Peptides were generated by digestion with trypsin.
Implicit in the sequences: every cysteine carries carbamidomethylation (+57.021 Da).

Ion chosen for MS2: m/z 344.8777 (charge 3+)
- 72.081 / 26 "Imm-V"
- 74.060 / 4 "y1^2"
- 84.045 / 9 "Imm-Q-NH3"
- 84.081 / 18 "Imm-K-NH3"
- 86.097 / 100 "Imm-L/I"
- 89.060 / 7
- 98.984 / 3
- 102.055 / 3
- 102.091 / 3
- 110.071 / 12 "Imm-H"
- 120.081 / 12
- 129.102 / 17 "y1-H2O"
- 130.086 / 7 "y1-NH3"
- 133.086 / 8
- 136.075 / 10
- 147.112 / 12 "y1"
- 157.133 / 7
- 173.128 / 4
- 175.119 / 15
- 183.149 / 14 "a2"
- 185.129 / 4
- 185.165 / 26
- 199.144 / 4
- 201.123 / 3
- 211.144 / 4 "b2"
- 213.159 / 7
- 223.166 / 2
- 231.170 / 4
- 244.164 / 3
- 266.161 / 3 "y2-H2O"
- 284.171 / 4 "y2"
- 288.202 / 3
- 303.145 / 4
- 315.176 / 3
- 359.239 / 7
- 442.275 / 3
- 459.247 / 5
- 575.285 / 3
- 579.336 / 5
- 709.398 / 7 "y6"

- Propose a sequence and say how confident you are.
  IPLPTQVHK (98%)